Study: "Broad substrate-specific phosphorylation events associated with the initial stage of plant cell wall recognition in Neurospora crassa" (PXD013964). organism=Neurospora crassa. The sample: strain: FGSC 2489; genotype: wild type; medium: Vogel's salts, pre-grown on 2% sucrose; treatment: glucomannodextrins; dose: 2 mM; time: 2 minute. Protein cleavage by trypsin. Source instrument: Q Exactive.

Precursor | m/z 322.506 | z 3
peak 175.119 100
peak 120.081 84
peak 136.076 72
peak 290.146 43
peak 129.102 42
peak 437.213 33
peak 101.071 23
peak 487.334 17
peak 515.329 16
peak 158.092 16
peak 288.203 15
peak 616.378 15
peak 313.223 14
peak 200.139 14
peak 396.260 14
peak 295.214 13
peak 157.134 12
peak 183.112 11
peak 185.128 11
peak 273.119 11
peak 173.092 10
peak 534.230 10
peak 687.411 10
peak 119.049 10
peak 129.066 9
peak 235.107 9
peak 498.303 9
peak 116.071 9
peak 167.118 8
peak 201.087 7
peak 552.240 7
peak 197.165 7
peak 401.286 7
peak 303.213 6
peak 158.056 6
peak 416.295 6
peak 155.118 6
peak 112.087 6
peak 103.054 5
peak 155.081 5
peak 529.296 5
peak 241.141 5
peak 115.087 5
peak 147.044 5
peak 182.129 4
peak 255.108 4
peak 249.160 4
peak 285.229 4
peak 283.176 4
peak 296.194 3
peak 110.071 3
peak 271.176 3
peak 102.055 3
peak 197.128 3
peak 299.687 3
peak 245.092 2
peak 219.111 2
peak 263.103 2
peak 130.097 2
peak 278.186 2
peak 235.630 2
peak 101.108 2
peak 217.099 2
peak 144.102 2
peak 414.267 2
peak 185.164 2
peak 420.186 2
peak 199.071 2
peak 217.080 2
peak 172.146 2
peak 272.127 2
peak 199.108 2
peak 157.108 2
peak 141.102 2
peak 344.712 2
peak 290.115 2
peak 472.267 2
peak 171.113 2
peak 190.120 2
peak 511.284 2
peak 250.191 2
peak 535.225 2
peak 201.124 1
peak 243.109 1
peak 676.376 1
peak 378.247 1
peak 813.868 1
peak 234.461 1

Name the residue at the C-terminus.
Arginine, written R.

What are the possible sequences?
KALTDFDR - confident, 99%

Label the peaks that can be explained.
175.119 = y1; 120.081 = immonium F; 290.146 = y2; 437.213 = y3; 158.092 = y1-NH3; 313.223 = b3; 200.139 = b2; 396.260 = b4-H2O; 295.214 = b3-H2O; 157.134 = internal-AL-CO; 183.112 = b2-NH3; 185.128 = internal-AL; 273.119 = y2-NH3; 534.230 = y4-H2O; 235.107 = internal-DF-CO; 552.240 = y4; 112.087 = immonium R-NH3; 529.296 = b5; 182.129 = b2-H2O; 285.229 = a3; 296.194 = b3-NH3; 219.111 = y3²⁺; 263.103 = internal-DF; 101.108 = a1; 414.267 = b4; 420.186 = y3-NH3; 199.071 = internal-TD-H2O; 217.080 = internal-TD; 172.146 = a2; 157.108 = y1-H2O; 511.284 = b5-H2O

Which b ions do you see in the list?
b2, b3, b4 and b5.